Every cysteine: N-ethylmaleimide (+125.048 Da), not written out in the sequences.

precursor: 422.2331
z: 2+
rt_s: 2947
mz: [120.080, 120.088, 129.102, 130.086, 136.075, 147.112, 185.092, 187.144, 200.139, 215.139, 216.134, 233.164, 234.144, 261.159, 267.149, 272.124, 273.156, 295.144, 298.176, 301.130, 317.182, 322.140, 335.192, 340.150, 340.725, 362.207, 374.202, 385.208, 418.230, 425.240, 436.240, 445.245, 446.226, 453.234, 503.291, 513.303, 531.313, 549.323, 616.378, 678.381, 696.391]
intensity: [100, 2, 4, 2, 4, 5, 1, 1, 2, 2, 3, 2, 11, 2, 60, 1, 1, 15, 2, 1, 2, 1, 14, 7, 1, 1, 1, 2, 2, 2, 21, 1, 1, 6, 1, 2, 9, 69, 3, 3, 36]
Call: FFLTTSK
Assignment confidence: 0.99
Precursor mass error: -2.6 ppm | Backbone bonds with an ion: 6 of 6 | Precursor neutral mass: 842.452 Da | Residues the ladder does not order: none
Explained peaks: 120.08 [immonium F]; 549.32 [y5+]; 267.15 [a2+]; 696.39 [y6+]; 436.24 [y4+]; 295.14 [b2+]; 335.19 [y3+]; 234.14 [y2+]; 531.31 [y5-H2O+]; 147.11 [y1+]; 129.10 [y1-H2O+]; 216.13 [y2-H2O+]; 678.38 [y6-H2O+]; 317.18 [y3-H2O+]; 233.16 [int. FL-CO]; 130.09 [y1-NH3+]; 261.16 [int. FL]; 418.23 [y4-H2O+]; 215.14 [int. LT]; 362.21 [int. FLT]; 187.14 [int. LT-CO]

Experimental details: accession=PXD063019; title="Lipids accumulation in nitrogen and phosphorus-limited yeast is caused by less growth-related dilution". The study covers Yarrowia lipolytica and Rhodotorula toruloides. The sample: strain: IFO0880; material: cells; method: label-free data-dependent acquisition, Orbitrap Fusion Lumos. Digest: trypsin. Note that fragmentation was by HCD.